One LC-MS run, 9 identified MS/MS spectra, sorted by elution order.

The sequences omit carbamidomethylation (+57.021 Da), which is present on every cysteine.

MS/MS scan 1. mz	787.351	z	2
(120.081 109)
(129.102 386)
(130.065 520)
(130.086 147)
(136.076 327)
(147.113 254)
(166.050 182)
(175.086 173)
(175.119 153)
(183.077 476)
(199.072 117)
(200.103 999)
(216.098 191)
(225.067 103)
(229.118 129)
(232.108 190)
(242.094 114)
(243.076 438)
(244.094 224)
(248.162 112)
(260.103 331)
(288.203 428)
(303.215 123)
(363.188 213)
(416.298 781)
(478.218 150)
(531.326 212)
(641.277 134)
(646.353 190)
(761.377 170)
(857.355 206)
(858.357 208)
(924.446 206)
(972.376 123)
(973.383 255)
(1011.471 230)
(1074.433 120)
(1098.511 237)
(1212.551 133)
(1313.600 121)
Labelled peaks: y1-H2O at 129.102, y1-NH3 at 130.086, immonium Y at 136.076, y1 at 147.113, b2-NH3 at 183.077, b2 at 200.103, y3 at 363.188, y4 at 478.218, y5 at 641.277, y7 at 857.355, y7 isotope at 858.357, y8 at 972.376, y8 isotope at 973.383
Hits:
- AQLDATDSEYDSEK picked at isotope +2 (probable, 90%)
Cleavages seen: 7 of 13
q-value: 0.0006
Stretches of unproven order: A1-Q2, L3-T6, S8-E9, S12-E13

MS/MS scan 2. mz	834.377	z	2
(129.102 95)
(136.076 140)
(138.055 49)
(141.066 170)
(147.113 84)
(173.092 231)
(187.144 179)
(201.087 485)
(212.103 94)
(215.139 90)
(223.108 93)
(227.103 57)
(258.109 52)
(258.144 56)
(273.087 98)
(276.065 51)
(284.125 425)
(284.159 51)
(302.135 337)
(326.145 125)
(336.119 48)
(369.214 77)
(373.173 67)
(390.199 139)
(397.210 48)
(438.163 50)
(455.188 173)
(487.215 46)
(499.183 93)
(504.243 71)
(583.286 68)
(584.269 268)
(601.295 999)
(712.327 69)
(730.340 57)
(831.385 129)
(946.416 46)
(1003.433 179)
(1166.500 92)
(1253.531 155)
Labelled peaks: y1-H2O at 129.102, immonium Y at 136.076, y1 at 147.113, a2 at 173.092, int(TL-CO) at 187.144, b2 at 201.087, int(PN) at 212.103, int(TL) at 215.139, int(EP) at 227.103, y2-H2O at 258.144, b3-H2O at 284.125, b3 at 302.135, int(PNN) at 326.145, int(YGD) at 336.119, y3-NH3 at 373.173, y3 at 390.199, b4-H2O at 397.210, int(EPNN) at 455.188, y4-NH3 at 487.215, y4 at 504.243, y5-H2O at 583.286, y5-NH3 at 584.269, y5 at 601.295, y6-H2O at 712.327, y6 at 730.340, y7 at 831.385, y8 at 946.416, y9 at 1003.433, y10 at 1166.500, y11 at 1253.531
Hits:
- GE[Methyl]TLSYGDTEPNNEK (probable, 90%)
Cleavages seen: 12 of 14
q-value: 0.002
Stretches of unproven order: G1-E2, N13-E14

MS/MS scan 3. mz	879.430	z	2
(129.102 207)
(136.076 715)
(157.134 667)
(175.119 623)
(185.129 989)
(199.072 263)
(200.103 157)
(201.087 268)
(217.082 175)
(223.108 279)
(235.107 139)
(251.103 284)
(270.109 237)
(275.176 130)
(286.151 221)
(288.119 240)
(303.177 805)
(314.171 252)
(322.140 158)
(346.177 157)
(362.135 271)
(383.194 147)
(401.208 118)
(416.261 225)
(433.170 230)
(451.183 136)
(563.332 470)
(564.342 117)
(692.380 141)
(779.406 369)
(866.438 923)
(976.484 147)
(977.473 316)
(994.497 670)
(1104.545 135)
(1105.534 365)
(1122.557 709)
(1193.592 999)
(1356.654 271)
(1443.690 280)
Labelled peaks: immonium Y at 136.076, a2 at 157.134, y1 at 175.119, b2 at 185.129, int(ES-H2O) at 199.072, int(AQ) at 200.103, int(AE) at 201.087, int(ES) at 217.082, int(SY-CO) at 223.108, int(YA) at 235.107, int(SY) at 251.103, int(AES-H2O) at 270.109, y2-NH3 at 286.151, int(AES) at 288.119, y2 at 303.177, b3 at 314.171, int(SYA) at 322.140, b4-H2O at 383.194, b4 at 401.208, y3 at 416.261, int(AESY) at 451.183, y4 at 563.332, y5 at 692.380, y6 at 779.406, y7 at 866.438, y8-H2O at 976.484, y8-NH3 at 977.473, y8 at 994.497, y9-H2O at 1104.545, y9-NH3 at 1105.534, y9 at 1122.557, y10 at 1193.592, y11 at 1356.654, y12 at 1443.690
Hits:
- LAESYAQQSSEFIQR picked at isotope +1 (confident, 99%)
Cleavages seen: 13 of 14
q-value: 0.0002
Stretches of unproven order: L1-A2

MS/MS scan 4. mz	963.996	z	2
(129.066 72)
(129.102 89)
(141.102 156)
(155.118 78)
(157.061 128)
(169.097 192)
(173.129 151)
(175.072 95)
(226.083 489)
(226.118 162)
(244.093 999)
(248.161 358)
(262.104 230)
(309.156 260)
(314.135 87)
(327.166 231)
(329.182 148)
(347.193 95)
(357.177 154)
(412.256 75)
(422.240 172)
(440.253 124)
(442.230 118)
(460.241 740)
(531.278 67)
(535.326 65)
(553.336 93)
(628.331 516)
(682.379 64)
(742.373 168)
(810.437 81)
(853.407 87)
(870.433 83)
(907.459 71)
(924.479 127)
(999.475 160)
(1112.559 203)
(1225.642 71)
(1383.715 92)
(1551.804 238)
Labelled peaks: int(AG) at 129.066, y1-H2O at 129.102, int(PA-CO) at 141.102, b2-H2O at 157.061, int(PA) at 169.097, b2 at 175.072, int(PAG) at 226.118, b3-H2O at 244.093, y2 at 248.161, b3 at 262.104, int(PDT) at 314.135, int(PAGT) at 327.166, b4-H2O at 357.177, int(PAGTI) at 440.253, y4-H2O at 442.230, y4 at 460.241, y5 at 531.278, int(PAGTIL) at 553.336, y6 at 628.331, y7 at 742.373, y8-NH3 at 853.407, y8 at 870.433, y9 at 999.475, y10 at 1112.559, y11 at 1225.642, y13 at 1383.715, y15 at 1551.804
Hits:
- SSSIPAGTILEQNPAPDTK picked at isotope +1 (confident, 99%)
Cleavages seen: 13 of 18
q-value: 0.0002
Stretches of unproven order: P5-A6, G7-T8, P16-D17, T18-K19

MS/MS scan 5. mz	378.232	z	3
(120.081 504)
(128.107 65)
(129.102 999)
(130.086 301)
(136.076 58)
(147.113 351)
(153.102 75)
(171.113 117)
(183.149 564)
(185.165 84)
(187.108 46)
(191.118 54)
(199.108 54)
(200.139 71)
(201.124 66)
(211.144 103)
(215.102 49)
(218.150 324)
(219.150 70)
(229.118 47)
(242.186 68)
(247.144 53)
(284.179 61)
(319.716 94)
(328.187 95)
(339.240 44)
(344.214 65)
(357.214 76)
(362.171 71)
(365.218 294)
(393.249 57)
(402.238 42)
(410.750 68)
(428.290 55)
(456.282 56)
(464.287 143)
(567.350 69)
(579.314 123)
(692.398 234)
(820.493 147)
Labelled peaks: immonium F at 120.081, y1-H2O at 129.102, y1-NH3 at 130.086, y1 at 147.113, a2 at 171.113, int(PI-CO) at 183.149, int(DV-CO) at 187.108, b2 at 199.108, y2-H2O at 200.139, y2-NH3 at 201.124, int(PI) at 211.144, int(DV) at 215.102, y2 at 218.150, int(VF-CO) at 219.150, int(LD) at 229.118, int(IK) at 242.186, int(VF) at 247.144, int(LDV) at 328.187, int(PIK) at 339.240, y9+++ at 344.214, int(KLD) at 357.214, int(DVF) at 362.171, y3 at 365.218, y7-NH3++ at 402.238, y7++ at 410.750, int(KLDV) at 456.282, y4 at 464.287, int(PIKLD) at 567.350, y5 at 579.314, y6 at 692.398, y7 at 820.493
Hits:
- TPIKLDVFAK picked at isotope +1 (confident, 99%)
Cleavages seen: 9 of 9
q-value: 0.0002
Stretches of unproven order: none

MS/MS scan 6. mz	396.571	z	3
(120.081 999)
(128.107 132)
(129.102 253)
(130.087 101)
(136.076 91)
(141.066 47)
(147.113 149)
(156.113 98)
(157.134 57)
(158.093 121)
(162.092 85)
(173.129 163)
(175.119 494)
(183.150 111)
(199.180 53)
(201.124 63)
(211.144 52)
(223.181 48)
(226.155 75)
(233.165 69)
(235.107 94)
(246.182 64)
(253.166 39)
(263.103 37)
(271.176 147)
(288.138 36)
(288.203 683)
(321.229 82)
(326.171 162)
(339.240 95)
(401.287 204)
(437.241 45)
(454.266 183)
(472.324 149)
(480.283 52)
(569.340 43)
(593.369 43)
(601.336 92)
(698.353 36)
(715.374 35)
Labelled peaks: immonium F at 120.081, y1-NH3 at 158.093, y1 at 175.119, int(PI-CO) at 183.150, int(PI) at 211.144, b2 at 226.155, int(DF-CO) at 235.107, int(DF) at 263.103, y2-NH3 at 271.176, y2 at 288.203, b3-H2O at 321.229, int(PID) at 326.171, b3 at 339.240, y3 at 401.287, b4-NH3 at 437.241, b4 at 454.266, y4 at 472.324, y5-NH3 at 569.340, b5 at 601.336, b6-NH3 at 698.353, b6 at 715.374
Hits:
- KPIDFNAILR picked at isotope +1 (confident, 99%)
Cleavages seen: 8 of 9
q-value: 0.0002
Stretches of unproven order: K1-P2

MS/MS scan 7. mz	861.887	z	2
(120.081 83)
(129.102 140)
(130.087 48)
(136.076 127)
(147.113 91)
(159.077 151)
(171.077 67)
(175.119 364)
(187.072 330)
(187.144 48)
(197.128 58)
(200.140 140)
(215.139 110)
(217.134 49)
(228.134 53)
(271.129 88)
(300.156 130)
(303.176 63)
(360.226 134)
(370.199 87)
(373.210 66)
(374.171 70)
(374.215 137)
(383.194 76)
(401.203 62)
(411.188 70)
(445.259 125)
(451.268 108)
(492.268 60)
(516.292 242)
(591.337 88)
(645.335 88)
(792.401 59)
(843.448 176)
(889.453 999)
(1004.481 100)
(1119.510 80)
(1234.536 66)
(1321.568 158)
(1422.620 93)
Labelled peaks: immonium F at 120.081, a2 at 159.077, y1 at 175.119, b2 at 187.072, int(LT-CO) at 187.144, int(LT-H2O) at 197.128, int(LT) at 215.139, b3 at 300.156, y2 at 303.176, a4 at 373.210, int(PFE) at 374.171, y3 at 374.215, b4-H2O at 383.194, b4 at 401.203, y5 at 516.292, y6 at 645.335, y7 at 792.401, y8 at 889.453, y9 at 1004.481, y10 at 1119.510, y11 at 1234.536, y12 at 1321.568, y13 at 1422.620
Hits:
- DALTSDDDPFEAAAQR picked at isotope +1 (confident, 99%)
Cleavages seen: 13 of 15
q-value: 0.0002
Stretches of unproven order: D1-A2

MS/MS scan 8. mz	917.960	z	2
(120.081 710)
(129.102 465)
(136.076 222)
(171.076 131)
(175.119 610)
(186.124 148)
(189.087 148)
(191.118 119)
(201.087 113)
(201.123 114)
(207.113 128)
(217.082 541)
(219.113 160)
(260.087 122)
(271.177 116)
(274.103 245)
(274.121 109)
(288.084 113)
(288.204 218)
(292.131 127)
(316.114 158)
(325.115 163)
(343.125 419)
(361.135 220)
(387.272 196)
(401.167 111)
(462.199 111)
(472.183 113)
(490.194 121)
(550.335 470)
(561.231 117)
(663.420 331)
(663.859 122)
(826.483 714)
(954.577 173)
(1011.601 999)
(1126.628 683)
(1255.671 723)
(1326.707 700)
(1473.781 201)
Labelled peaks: immonium F at 120.081, immonium Y at 136.076, y1 at 175.119, int(GK) at 186.124, a2 at 189.087, int(FA-CO) at 191.118, int(AE) at 201.087, b2 at 217.082, int(FA) at 219.113, int(DGS) at 260.087, y2-NH3 at 271.177, b3 at 274.103, int(GSF-H2O) at 274.121, y2 at 288.204, int(GSF) at 292.131, int(AED) at 316.114, b4-H2O at 343.125, b4 at 361.135, y3 at 387.272, b5-H2O at 490.194, y4 at 550.335, b6-H2O at 561.231, y5 at 663.420, y11++ at 663.859, y6 at 826.483, y7 at 954.577, y8 at 1011.601, y9 at 1126.628, y10 at 1255.671, y11 at 1326.707, y12 at 1473.781
Hits:
- TDGSFAEDGKYIYVLR picked at isotope +1 (confident, 99%)
Cleavages seen: 14 of 15
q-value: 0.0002
Stretches of unproven order: T1-D2

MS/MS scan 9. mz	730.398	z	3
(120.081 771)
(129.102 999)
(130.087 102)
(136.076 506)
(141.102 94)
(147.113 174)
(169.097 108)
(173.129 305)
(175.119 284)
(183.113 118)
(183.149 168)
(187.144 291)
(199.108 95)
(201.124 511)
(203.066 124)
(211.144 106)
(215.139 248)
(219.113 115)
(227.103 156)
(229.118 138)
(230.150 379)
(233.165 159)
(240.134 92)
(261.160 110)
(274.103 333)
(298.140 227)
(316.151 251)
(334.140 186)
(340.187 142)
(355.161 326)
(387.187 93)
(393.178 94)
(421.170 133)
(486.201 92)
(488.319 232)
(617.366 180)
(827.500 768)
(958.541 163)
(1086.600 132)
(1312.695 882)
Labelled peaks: immonium F at 120.081, a2 at 173.129, y1 at 175.119, b2-H2O at 183.113, int(PL-CO) at 183.149, int(IT-CO) at 187.144, int(PE-CO) at 199.108, b2 at 201.124, int(SD) at 203.066, int(PL) at 211.144, int(IT) at 215.139, int(AF) at 219.113, int(PE) at 227.103, int(TK) at 230.150, int(FI-CO) at 233.165, int(FI) at 261.160, int(SDA) at 274.103, b3-H2O at 298.140, b3 at 316.151, int(DAF) at 334.140, int(PLE) at 340.187, int(PEQ) at 355.161, b4 at 387.187, int(SDAF) at 421.170, int(PEQM) at 486.201, y4 at 488.319, y5 at 617.366, y7 at 827.500, y8 at 958.541, y9 at 1086.600, y11 at 1312.695
Hits:
- LSDAFITKPEQMPLELTVR picked at isotope +1 (confident, 99%)
Cleavages seen: 10 of 18
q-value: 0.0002
Stretches of unproven order: L1-S2, F5-K8, P9-E10, P13-L14, L16-V18

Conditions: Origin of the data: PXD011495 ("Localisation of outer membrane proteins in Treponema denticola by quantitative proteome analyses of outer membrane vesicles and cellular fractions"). Organism: Treponema denticola ATCC 35405. Sample conditions: strain: ATCC 35405. The digesting enzyme was trypsin. Instrument and fragmentation method: Q Exactive, HCD.